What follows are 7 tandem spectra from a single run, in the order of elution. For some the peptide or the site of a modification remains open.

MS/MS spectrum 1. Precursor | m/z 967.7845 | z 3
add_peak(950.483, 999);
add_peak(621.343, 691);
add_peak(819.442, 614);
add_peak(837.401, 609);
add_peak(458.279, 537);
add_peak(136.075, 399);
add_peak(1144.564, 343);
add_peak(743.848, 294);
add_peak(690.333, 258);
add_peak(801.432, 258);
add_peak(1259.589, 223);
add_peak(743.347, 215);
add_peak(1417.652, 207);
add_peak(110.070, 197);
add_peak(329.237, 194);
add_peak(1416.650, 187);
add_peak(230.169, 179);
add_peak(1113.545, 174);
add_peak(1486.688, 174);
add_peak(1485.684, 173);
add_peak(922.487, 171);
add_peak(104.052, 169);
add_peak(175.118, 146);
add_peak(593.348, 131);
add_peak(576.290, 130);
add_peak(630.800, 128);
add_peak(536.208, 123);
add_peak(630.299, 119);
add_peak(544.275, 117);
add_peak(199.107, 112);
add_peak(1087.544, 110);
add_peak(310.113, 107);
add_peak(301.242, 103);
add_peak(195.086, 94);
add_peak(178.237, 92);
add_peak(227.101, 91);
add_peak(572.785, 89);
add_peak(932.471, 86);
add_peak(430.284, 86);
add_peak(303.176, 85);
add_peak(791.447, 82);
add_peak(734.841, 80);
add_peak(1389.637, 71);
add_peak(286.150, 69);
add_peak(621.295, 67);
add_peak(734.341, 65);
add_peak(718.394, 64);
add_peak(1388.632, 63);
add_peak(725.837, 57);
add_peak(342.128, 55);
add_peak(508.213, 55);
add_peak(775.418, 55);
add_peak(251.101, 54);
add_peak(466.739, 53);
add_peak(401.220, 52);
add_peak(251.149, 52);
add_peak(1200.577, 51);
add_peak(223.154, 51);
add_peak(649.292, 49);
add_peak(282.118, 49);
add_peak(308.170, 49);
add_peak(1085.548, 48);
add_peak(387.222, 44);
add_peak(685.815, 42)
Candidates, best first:
  [+229.1629]-VEYPTMYSTDPEN[+0.9840]GHLFNC[+57.0215]IQR (90%)
Peaks accounted for: 175.118 (y1), 303.176 (y2), 576.290 (y4), 690.333 (y5), 837.401 (y6), 1087.544 (y8), 544.275 (y8^2+), 1144.564 (y9), 572.785 (y9^2+), 1259.589 (y10), 630.299 (y10^2+), 1388.632 (y11), 1485.684 (y12), 743.347 (y12^2+), 329.237 (b1), 458.279 (b2), 621.343 (b3), 718.394 (b4), 819.442 (b5), 950.483 (b6), 1113.545 (b7), 1200.577 (b8), 1416.650 (b10), 286.150 (y2-NH3), 685.815 (y11-H2O^2+), 734.341 (y12-H2O^2+), 801.432 (b5-H2O), 932.471 (b6-H2O), 301.242 (a1), 430.284 (a2), 593.348 (a3), 791.447 (a5), 922.487 (a6), 1085.548 (a7), 195.086 (int(GH)), 199.107 (int(PT)), 223.154 (int(HL-CO)), 227.101 (int(PE)), 251.101 (int(YS)), 251.149 (int(HL)), 308.170 (int(GHL)), 310.113 (int(N[+0.9840]GH)), 342.128 (int(DPE)), 536.208 (int(PEN[+0.9840]GH)), 649.292 (int(PEN[+0.9840]GHL)), 104.052 (Imm-M), 110.070 (Imm-H), 136.075 (Imm-Y), 230.169 (tag ion), 630.800 (y10^2+ iso1), 734.841 (y12-H2O^2+ iso1), 743.848 (y12^2+ iso1), 1389.637 (y11 iso1), 1417.652 (b10 iso1), 1486.688 (y12 iso1)

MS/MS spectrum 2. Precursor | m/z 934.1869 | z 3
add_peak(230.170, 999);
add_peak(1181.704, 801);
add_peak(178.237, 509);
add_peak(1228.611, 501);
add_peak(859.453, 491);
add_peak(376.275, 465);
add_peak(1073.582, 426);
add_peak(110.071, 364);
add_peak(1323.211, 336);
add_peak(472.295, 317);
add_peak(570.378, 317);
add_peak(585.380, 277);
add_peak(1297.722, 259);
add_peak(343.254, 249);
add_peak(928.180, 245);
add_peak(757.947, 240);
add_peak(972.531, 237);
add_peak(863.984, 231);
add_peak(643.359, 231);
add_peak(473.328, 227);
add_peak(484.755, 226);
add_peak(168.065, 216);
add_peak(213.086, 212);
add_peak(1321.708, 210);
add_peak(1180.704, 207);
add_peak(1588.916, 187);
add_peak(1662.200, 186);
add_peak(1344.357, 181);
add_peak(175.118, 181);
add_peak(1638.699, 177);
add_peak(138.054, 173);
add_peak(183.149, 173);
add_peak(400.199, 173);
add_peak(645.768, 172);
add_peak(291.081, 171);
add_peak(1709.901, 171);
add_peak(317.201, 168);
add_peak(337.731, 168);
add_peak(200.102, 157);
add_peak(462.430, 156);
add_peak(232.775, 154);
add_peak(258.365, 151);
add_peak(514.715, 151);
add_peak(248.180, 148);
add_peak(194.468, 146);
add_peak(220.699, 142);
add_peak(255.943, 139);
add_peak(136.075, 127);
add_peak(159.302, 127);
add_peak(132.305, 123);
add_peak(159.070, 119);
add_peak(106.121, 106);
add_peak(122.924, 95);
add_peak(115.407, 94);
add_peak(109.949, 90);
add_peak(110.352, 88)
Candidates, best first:
  [+229.1629]-LEIC[+57.0215]NLTPDTLTSESYK[+229.1629]K[+229.1629] with an M+1 precursor (90%)
Peaks accounted for: 376.275 (y1), 757.947 (y9^2+), 863.984 (y11^2+), 343.254 (b1), 472.295 (b2), 585.380 (b3), 859.453 (b5), 972.531 (b6), 1073.582 (b7), 928.180 (p-NH3^3+), 136.075 (Imm-Y), 230.170 (tag ion)

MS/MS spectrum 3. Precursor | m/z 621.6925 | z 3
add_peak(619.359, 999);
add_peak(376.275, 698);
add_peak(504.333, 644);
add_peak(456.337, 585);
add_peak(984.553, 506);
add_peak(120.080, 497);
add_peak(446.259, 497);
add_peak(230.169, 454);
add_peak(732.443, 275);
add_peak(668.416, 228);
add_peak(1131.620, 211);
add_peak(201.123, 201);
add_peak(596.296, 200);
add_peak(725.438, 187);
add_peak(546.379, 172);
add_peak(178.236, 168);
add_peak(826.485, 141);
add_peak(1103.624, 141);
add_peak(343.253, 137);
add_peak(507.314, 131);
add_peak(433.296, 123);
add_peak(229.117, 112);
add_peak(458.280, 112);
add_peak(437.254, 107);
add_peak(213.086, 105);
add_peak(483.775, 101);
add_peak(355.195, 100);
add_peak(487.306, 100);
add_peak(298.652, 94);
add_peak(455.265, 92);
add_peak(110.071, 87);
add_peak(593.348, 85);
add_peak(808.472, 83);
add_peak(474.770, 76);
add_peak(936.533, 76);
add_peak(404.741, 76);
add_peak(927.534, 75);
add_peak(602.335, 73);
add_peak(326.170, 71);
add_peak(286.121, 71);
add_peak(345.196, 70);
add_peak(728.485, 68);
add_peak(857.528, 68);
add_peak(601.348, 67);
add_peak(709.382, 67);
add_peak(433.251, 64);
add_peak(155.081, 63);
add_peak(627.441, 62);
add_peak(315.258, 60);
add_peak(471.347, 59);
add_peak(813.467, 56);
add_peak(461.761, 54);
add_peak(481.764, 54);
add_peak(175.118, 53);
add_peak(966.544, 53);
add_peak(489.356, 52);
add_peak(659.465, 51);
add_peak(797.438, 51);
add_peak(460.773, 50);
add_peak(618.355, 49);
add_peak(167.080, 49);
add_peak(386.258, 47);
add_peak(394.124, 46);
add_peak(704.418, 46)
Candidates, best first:
  [+229.1629]-LLPDGTTGFIN[+0.9840]QK[+229.1629] (99%)
Peaks accounted for: 376.275 (y1), 504.333 (y2), 619.359 (y3), 732.443 (y4), 936.533 (y6), 343.253 (b1), 456.337 (b2), 668.416 (b4), 725.438 (b5), 826.485 (b6), 927.534 (b7), 984.553 (b8), 1131.620 (b9), 487.306 (y2-NH3), 601.348 (y3-H2O), 602.335 (y3-NH3), 808.472 (b6-H2O), 966.544 (b8-H2O), 315.258 (a1), 1103.624 (a9), 201.123 (int(IN[+0.9840]-CO)), 213.086 (int(PD)), 229.117 (int(IN[+0.9840])), 326.170 (int(LPD)), 120.080 (Imm-F), 230.169 (tag ion)

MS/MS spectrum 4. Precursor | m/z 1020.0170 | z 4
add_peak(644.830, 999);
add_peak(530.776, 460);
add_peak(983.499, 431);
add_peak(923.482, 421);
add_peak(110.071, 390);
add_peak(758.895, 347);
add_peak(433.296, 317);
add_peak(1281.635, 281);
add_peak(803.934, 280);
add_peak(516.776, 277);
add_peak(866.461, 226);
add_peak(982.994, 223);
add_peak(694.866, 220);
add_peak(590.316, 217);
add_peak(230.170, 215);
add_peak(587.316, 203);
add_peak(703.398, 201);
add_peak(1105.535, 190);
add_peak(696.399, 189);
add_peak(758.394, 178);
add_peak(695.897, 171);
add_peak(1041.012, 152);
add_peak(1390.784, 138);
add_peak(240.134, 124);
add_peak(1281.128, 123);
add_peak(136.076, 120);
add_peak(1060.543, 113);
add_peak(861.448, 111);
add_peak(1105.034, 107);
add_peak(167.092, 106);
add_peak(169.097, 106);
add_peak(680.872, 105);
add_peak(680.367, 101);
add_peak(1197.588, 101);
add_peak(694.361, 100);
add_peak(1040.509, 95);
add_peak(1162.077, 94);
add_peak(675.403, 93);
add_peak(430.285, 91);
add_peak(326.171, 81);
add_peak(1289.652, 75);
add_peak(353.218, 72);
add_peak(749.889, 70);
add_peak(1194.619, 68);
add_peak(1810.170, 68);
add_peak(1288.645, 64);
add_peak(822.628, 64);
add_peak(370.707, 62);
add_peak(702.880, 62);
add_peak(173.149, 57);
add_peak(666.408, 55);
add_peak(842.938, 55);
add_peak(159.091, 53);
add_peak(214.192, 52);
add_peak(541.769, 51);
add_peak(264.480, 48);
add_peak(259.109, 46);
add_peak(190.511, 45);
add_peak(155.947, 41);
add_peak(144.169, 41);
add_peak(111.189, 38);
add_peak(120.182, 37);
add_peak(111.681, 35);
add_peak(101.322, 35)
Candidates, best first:
  [+229.1629]-TVC[+57.0215]IYGHLDVQPAALEDGWDSEPFTLVERDGK[+229.1629] with an M+1 precursor (98%)
Peaks accounted for: 433.296 (y2), 1390.784 (y10), 695.897 (y10^2+), 803.934 (y12^2+), 861.448 (y13^2+), 982.994 (y15^2+), 1040.509 (y16^2+), 1105.034 (y17^2+), 1281.128 (y21^2+), 430.285 (b2), 590.316 (b3), 703.398 (b4), 866.461 (b5), 923.482 (b6), 1060.543 (b7), 530.776 (b7^2+), 587.316 (b8^2+), 1288.645 (b9), 644.830 (b9^2+), 694.361 (b10^2+), 758.394 (b11^2+), 675.403 (a4), 169.097 (int(PA)), 240.134 (int(PAA)), 353.218 (int(PAAL)), 110.071 (Imm-H), 136.076 (Imm-Y), 159.091 (Imm-W), 230.170 (tag ion), 694.866 (b10^2+ iso1), 696.399 (y10^2+ iso1), 758.895 (b11^2+ iso1), 983.499 (y15^2+ iso1), 1041.012 (y16^2+ iso1), 1105.535 (y17^2+ iso1), 1281.635 (y21^2+ iso1), 1289.652 (b9 iso1)

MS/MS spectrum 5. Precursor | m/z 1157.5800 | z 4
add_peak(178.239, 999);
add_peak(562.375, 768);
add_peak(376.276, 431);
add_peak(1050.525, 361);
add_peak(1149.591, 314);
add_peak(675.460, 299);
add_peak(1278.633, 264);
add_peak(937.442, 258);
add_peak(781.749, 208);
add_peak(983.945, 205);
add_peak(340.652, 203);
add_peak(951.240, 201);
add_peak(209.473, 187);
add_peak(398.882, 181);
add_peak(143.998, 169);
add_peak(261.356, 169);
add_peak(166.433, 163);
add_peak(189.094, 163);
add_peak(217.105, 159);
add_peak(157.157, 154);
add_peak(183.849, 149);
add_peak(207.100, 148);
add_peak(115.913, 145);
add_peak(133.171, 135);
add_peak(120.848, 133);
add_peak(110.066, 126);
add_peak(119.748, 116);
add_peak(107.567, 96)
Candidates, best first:
  [+229.1629]-GDFTETGLVEPVNIVDNGDGTHTVTYTPSQEGPYMISVK[+229.1629] with an M+1 precursor (55%)
Peaks accounted for: 376.276 (y1), 562.375 (y3), 675.460 (y4), 937.442 (b7), 1050.525 (b8), 1149.591 (b9), 1278.633 (b10)

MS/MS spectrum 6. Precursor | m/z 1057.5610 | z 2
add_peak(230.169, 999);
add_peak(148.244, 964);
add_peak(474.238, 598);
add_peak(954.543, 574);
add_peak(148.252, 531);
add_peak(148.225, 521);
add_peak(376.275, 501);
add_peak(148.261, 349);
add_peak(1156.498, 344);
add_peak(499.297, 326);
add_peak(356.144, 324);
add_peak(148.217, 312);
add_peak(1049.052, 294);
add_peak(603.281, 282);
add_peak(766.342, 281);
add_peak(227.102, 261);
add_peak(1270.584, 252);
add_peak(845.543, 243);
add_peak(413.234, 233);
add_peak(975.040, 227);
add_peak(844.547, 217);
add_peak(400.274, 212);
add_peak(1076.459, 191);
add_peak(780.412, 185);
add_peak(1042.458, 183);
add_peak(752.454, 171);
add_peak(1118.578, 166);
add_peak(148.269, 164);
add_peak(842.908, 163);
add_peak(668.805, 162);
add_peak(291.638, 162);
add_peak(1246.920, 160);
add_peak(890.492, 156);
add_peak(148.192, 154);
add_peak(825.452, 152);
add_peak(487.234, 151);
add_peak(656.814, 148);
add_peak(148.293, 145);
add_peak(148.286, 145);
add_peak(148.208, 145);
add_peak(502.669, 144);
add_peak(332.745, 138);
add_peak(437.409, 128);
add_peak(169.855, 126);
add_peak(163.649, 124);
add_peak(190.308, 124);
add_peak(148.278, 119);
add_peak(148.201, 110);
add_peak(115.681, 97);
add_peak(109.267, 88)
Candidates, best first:
  [+229.1629]-EDEYFENIIQNLK[+229.1629] with an M+1 precursor (85%)
  [+229.1629]-EDEYFENIIQ[+0.9840]NLK[+229.1629] (5%)
  [+229.1629]-EDEYFENIIQN[+0.9840]LK[+229.1629] (5%)
Either deamidation, or the instrument picked a heavier isotope.
Peaks accounted for (top candidate): 376.275 (y1), 844.547 (y5), 474.238 (b2), 603.281 (b3), 766.342 (b4), 1042.458 (b6), 1156.498 (b7), 230.169 (tag ion), 845.543 (y5 iso1)

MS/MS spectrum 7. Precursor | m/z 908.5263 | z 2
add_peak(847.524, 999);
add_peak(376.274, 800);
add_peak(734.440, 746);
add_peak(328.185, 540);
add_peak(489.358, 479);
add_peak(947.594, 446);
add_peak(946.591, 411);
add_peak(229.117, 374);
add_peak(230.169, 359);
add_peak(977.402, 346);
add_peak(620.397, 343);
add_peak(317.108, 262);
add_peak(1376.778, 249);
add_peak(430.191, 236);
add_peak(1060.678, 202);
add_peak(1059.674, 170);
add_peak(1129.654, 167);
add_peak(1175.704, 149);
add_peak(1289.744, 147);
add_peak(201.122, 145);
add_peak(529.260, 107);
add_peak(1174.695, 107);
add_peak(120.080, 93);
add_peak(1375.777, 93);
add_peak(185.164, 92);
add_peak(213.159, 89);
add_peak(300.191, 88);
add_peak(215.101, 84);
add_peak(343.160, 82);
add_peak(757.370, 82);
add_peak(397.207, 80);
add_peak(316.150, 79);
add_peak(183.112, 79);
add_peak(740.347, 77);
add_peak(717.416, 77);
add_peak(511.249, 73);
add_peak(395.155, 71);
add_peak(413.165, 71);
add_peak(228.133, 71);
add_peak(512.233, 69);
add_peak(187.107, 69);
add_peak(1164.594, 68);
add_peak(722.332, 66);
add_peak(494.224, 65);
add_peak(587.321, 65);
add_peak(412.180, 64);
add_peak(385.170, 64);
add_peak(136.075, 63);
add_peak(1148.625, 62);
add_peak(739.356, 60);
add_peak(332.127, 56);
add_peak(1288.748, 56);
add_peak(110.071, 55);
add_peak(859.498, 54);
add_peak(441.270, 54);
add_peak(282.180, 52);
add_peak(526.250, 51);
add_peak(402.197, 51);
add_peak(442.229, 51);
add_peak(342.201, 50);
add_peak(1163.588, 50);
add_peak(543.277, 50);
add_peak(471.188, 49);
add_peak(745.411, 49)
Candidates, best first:
  LDVLSNDLVINMLK[+229.1629] (99%)
Peaks accounted for: 376.274 (y1), 489.358 (y2), 620.397 (y3), 734.440 (y4), 847.524 (y5), 946.591 (y6), 1059.674 (y7), 1174.695 (y8), 1288.748 (y9), 1375.777 (y10), 229.117 (b2), 328.185 (b3), 441.270 (b4), 757.370 (b7), 717.416 (y4-NH3), 739.356 (b7-H2O), 740.347 (b7-NH3), 201.122 (a2), 300.191 (a3), 185.164 (int(VL-CO)), 187.107 (int(DV-CO)), 213.159 (int(VL)), 215.101 (int(DV)), 228.133 (int(IN)), 317.108 (int(SND)), 343.160 (int(NDL)), 430.191 (int(LSND)), 442.229 (int(NDLV)), 230.169 (tag ion), 947.594 (y6 iso1), 1060.678 (y7 iso1), 1175.704 (y8 iso1)

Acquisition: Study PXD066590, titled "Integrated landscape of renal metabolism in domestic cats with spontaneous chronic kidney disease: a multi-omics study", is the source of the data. The sample is from Felis catus. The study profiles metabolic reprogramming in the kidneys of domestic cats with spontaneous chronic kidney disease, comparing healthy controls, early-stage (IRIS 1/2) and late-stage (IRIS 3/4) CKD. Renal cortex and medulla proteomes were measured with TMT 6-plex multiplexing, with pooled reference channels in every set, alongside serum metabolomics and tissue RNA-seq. Digest: trypsin. What were the spectra measured on? Orbitrap Fusion Lumos.